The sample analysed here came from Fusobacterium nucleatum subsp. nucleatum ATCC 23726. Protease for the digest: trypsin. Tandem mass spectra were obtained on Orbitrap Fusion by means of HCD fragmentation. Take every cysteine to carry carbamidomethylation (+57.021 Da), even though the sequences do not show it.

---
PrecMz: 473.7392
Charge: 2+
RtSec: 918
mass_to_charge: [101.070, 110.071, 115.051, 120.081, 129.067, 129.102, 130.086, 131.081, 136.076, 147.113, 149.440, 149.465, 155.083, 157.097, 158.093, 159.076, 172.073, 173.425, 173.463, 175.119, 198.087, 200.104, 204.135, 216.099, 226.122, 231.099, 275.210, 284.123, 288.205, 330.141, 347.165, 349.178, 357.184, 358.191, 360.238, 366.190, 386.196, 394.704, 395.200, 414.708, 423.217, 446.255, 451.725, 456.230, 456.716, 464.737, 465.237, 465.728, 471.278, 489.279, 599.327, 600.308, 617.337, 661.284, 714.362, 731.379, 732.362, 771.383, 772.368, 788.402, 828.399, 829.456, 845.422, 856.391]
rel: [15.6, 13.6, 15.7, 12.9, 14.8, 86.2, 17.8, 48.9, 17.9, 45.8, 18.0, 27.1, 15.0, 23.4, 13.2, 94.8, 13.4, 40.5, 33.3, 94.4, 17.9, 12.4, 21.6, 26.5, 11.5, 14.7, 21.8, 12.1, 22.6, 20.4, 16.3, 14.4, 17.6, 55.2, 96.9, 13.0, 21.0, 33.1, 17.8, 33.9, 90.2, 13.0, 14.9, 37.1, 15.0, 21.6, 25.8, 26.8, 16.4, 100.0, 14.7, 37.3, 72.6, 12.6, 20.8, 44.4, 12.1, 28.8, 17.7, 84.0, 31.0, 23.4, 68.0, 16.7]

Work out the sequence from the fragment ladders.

Precursor m/z = 473.7392, charge = 2+, neutral mass = 945.464 Da.

We read the y series from the C-terminus, starting from water plus a proton (19.018):
y1 175.119: +156.101 = R
y3 360.238: +185.119 = possibly G + K
y4 489.279: +129.041 = E
y5 617.337: +128.058 = Q
y6 731.379: +114.042 = N
y7 788.402: +57.023 = G
y8 845.422: +57.020 = G
From the last y ion up to MH+: 101.05 = T

b ladder, read from the N-terminal end, beginning with a proton (1.007):
b2 159.076: +158.069 = possibly A + S, or G + T
b3 216.099: +57.023 = G
b4 330.141: +114.042 = N

What the steps support is TGGNQE(185.119 Da)R; they leave the rest open.

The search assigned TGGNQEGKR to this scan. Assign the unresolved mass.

185.119 Da is GK, whose residues add up to 185.116.
The whole peptide comes to 945.463 Da, against 945.464 measured.

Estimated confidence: 0.99
Ions assigned:
101.07	Imm-Q
115.05	int(GG)
131.08	a2
158.09	y1-NH3
159.08	b2
172.07	int(GN)
175.12	y1
198.09	b3-H2O
216.10	b3
330.14	b4
357.18	y6-H2O^2
360.24	y3
366.19	y6^2
394.70	y7^2
423.22	y8^2
464.74	parent-H2O^2
489.28	y4
599.33	y5-H2O
600.31	y5-NH3
617.34	y5
731.38	y6
771.38	y7-NH3
788.40	y7
828.40	y8-NH3
845.42	y8